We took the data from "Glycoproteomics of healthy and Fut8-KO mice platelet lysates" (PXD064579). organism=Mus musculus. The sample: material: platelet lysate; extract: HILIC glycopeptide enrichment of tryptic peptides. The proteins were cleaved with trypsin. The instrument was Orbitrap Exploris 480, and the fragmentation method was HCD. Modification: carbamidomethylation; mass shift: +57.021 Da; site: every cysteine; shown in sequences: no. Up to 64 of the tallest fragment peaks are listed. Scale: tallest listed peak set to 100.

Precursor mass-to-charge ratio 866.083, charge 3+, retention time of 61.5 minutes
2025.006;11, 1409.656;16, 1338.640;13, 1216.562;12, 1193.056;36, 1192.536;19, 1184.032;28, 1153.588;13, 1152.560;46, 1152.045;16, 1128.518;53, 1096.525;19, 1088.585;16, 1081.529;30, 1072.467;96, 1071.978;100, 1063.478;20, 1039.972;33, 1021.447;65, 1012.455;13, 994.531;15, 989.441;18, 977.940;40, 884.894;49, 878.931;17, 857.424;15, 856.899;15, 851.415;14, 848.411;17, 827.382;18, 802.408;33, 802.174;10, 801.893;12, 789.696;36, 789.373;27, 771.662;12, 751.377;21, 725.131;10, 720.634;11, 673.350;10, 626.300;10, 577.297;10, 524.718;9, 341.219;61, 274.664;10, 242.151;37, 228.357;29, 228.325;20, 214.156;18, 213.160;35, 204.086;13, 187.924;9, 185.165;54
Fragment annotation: 1071.978 = y_18++ | 1021.447 = y_17++ | 341.219 = b_3 | 185.165 = a_2 | 1128.518 = y_19++ | 884.894 = y_15++ | 1152.560 = y_10 | 977.940 = y_16++ | 242.151 = internal-LQ | 213.160 = b_2 | 1039.972 = y_18-CH4SO++ | 802.408 = y_7-CH4SO | 1081.529 = y_9 | 1184.032 = y_20-NH3++ | 751.377 = y_6 | 1063.478 = y_18-NH3++ | 1192.536 = y_20++ | 827.382 = y_14++ | 214.156 = internal-LQ-CO | 1409.656 = y_12 | 857.424 = b_15-NH3++ | 1012.455 = y_17-H2O++ | 1338.640 = y_11
Candidates:
1. VLQLTSWDEDAWASKDTEAM(+15.99)KR (almost certain)
PTMs: oxidation on M20
Elemental formula: C112H174N30O39S
Matched intensity: 60%
Backbone bonds with an ion: 12 of 21
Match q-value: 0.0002
Protein's organism: Mus musculus
Precursor neutral mass: 2595.227 Da